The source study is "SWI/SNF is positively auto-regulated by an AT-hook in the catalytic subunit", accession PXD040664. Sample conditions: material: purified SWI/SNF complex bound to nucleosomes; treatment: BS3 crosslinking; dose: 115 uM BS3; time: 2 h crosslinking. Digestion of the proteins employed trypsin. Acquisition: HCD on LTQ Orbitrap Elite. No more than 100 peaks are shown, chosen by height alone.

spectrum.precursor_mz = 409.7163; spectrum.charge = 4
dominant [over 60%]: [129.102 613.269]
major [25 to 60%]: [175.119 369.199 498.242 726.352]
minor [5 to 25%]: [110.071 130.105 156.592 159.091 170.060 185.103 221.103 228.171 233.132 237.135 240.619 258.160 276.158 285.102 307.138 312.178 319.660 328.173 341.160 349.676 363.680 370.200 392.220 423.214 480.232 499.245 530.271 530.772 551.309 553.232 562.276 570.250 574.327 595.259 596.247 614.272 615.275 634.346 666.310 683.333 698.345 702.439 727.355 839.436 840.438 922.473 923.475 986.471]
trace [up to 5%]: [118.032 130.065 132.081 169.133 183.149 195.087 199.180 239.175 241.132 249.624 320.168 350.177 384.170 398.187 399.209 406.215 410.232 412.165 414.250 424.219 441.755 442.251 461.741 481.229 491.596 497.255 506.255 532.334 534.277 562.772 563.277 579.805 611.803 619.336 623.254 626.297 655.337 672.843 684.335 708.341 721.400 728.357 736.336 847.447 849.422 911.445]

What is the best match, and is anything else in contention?
VKWVHM(+15.99)IIDEGHR
Probability correct: 98%
Close rivals: nothing close

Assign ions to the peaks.
imm. H at 110.071, y2++ at 156.592, imm. W at 159.091, y1 at 175.119, y3++ at 185.103, int(GH) at 195.087, b2 at 228.171, int(VH) at 237.135, y4-H2O++ at 240.619, y4++ at 249.624, int(HM(+15.99)) at 285.102, y5++ at 307.138, y2 at 312.178, y6++ at 363.680, y3 at 369.199, y3 isotope at 370.200, int(VHM(+15.99)) at 384.170, int(HM(+15.99)I) at 398.187, b6++ at 399.209, b3 at 414.250, int(WVH) at 423.214, int(WVH) isotope at 424.219, y4-H2O at 480.232, int(VHM(+15.99)I) at 497.255, y4 at 498.242, y4 isotope at 499.245, int(KWVH) at 551.309, int(WVHM(+15.99)) at 570.250, y10-CH4SO++ at 579.805, y5-H2O at 595.259, y5-NH3 at 596.247, y10++ at 611.803, y5 at 613.269, y5 isotope at 614.272, y5 2nd isotope at 615.275, y6-H2O at 708.341, y6 at 726.352, y6 isotope at 727.355, y6 2nd isotope at 728.357, y7 at 839.436, y7 isotope at 840.438, y8-CH4SO at 922.473, y8-CH4SO isotope at 923.475, y8 at 986.471